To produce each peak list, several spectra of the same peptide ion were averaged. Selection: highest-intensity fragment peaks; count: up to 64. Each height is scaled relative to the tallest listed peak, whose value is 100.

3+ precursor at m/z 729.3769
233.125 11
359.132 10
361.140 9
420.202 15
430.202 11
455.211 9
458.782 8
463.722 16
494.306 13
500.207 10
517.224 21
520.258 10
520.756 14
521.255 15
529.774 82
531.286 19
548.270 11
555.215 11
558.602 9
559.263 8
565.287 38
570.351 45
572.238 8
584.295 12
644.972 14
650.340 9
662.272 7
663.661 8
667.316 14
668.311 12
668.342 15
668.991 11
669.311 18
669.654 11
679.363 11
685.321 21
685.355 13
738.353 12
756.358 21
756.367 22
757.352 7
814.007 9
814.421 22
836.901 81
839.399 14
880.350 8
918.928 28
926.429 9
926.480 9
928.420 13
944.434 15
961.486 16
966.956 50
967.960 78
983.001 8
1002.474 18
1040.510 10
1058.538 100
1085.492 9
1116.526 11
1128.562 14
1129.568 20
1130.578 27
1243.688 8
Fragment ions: 570.351 = y5 | 814.421 = y7 | 961.486 = y8 | 1058.538 = y9 | 529.774 = y9^2+ | 1129.568 = y10 | 565.287 = y10^2+ | 361.140 = b3 | 572.238 = b5 | 685.321 = b6 | 756.367 = b7 | 944.434 = b9 | 1128.562 = b11 | 668.342 = y6-17 | 520.756 = y9-18^2+ | 521.255 = y9-17^2+ | 555.215 = b5-17 | 667.316 = b6-18 | 668.311 = b6-17 | 738.353 = b7-18 | 839.399 = b8-18 | 926.429 = b9-18 | 1040.510 = b10-17 | 584.295 = internal-PNIATS | 1130.578 = y10 13C
Rank 1: QTMPNIATSIAPFEDPVVQK (99%)
Mods: none
Chemical formula: C97H156N24O31S
Calculated mass: 2185.1089 Da
Explained intensity: 47%
Bond coverage: 10 of 19
Stretches of unproven order: Q1-M3, P4-N5, T8-S9, E14-D15, P16-K20

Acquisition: The sample was obtained from Zea mays. The experiment used CID for fragmentation.